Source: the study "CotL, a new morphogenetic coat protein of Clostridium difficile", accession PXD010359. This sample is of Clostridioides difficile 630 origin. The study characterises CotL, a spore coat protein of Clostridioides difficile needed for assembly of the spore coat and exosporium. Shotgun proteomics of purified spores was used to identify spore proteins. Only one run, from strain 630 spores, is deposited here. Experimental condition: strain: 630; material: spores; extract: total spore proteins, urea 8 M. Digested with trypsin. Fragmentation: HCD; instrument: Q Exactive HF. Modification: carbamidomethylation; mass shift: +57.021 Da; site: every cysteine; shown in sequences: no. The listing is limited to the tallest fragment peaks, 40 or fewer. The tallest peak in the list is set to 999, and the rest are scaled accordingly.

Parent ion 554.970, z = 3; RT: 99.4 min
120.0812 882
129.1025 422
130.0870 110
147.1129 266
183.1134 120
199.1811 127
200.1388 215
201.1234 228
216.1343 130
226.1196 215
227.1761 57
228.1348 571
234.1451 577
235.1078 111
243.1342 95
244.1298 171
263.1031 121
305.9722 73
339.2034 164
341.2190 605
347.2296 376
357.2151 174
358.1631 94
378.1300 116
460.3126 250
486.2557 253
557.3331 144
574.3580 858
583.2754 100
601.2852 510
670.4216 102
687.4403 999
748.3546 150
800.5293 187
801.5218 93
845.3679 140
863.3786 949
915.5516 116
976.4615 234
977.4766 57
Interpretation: DKLEDFDILNLLSK
Confidence: 99%
Monoisotopic mass: 1661.8876 Da
Share of listed intensity explained: 98%
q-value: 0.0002
Order taken from the database: D1-K2
Interpreted peaks: imm F = 120.08, y1-H2O = 129.10, y1-NH3 = 130.09, y1 = 147.11, int. LS-H2O = 183.11, int. IL-CO = 199.18, int. LN-CO = 200.14, int. LS = 201.12, a2 = 216.13, b2-H2O = 226.12, int. IL = 227.18, int. LN = 228.13, y2 = 234.15, int. DF-CO = 235.11, int. LE = 243.13, b2 = 244.13, int. DF = 263.10, b3-H2O = 339.20, int. ILN = 341.22, y3 = 347.23, b3 = 357.22, int. LED = 358.16, int. DFD = 378.13, y4 = 460.31, b4 = 486.26, y5-NH3 = 557.33, y5 = 574.36, b5-H2O = 583.28, b5 = 601.29, y6-NH3 = 670.42, y6 = 687.44, b6 = 748.35, y7 = 800.53, b7-H2O = 845.37, b7 = 863.38, y8 = 915.55, b8 = 976.46